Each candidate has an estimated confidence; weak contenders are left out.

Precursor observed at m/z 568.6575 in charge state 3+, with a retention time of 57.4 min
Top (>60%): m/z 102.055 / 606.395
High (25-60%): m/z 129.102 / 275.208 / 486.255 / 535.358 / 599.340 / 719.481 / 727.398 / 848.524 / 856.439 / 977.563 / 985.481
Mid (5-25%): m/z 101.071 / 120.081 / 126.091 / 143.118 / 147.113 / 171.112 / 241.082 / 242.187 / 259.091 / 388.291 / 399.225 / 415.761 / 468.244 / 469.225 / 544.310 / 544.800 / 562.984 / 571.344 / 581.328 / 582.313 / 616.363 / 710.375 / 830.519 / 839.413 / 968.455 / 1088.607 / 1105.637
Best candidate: (+42.01)-KVESLQEEIAFLKK 99%
Monoisotopic mass: 1702.9505 Da | Precursor error: +0.1 ppm | Intensity explained: 96%
Ions assigned: 101.071: imm. Q | 102.055: imm. E | 120.081: imm. F | 129.102: y1-H2O | 143.118: a1 | 147.113: y1 | 171.112: b1 | 241.082: internal EE-H2O | 242.187: a2 | 259.091: internal EE | 275.208: y2 | 388.291: y3 | 399.225: b3 | 415.761: y7-H2O^2+ | 468.244: b4-H2O | 469.225: b4-NH3 | 486.255: b4 | 535.358: y4 | 544.310: y9-H2O^2+ | 544.800: y9-NH3^2+ | 562.984: parent-NH3^3+ | 571.344: a5 | 581.328: b5-H2O | 582.313: b5-NH3 | 599.340: b5 | 606.395: y5 | 710.375: b6-NH3 | 719.481: y6 | 727.398: b6 | 830.519: y7-H2O | 839.413: b7-NH3 | 848.524: y7 | 856.439: b7 | 968.455: b8-NH3 | 977.563: y8 | 985.481: b8 | 1088.607: y9-NH3

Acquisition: Origin (species): Homo sapiens. Proteins were proteolysed with trypsin. Fragmentation: HCD.